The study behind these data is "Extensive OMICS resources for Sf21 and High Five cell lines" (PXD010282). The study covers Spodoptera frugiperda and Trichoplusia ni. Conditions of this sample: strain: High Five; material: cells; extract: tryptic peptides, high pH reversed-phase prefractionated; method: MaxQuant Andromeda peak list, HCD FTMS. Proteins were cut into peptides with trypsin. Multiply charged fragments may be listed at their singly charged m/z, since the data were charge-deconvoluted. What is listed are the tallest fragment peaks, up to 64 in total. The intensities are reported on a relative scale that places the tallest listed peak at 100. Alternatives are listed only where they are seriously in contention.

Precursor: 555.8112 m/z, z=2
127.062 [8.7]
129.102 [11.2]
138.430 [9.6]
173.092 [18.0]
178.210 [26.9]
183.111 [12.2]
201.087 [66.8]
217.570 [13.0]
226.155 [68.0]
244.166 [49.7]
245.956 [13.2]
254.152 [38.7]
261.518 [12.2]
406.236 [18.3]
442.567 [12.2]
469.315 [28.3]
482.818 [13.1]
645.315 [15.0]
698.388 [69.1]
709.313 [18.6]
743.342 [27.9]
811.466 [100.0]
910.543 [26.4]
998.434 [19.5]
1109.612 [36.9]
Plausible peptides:
* EAVLDNPKPK 0.99
Calculated monoisotopic mass: 1109.6081 Da
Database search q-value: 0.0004
Protein: Uncharacterized protein LOC113496472 (LOC113496472, A0A7E5VT48)
Protein's organism: Trichoplusia ni
Precursor neutral mass: 1109.608 Da
Order not fixed by the main ion series: E1-A2, D5-N6, P7-K8, P9-K10
Peak assignments: 129.10 y(1)-H2O, 173.09 a(2), 201.09 b(2), 226.16 y(2)-H2O, 244.17 y(2), 406.24 y(7)++, 469.32 y(4), 698.39 y(6), 811.47 y(7), 910.54 y(8)